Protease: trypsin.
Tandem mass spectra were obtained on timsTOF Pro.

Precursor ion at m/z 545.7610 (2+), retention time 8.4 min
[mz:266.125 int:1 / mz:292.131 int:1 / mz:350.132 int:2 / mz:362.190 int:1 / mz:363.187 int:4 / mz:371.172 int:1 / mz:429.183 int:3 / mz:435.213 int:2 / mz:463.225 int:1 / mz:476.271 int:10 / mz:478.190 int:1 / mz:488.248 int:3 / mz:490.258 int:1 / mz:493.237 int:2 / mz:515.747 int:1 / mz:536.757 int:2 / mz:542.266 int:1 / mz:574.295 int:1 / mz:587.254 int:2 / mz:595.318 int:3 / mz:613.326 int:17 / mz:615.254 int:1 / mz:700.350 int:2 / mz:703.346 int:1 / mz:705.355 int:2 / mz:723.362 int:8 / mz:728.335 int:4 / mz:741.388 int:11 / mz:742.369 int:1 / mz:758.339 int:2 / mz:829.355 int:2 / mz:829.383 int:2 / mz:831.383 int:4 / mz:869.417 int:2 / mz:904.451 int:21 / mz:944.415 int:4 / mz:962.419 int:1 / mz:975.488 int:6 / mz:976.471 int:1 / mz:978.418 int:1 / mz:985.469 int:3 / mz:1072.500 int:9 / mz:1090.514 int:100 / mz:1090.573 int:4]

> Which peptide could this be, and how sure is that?
DAYQHLTDK - 99%

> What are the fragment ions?
ion	m/z
y3	363.187
y4	476.271
y5	613.326
y6	741.388
y7	904.451
y8	975.488
y8(2+)	488.248
b3	350.132
b4	478.190
b5	615.254
b6	728.335
b7	829.383
b8	944.415
y5-H2O	595.318
y6-H2O(2+)	362.190
a5	587.254
parent-H2O(2+)	536.757
parent	1090.514

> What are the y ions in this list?
y3, y4, y5, y6, y7 and y8.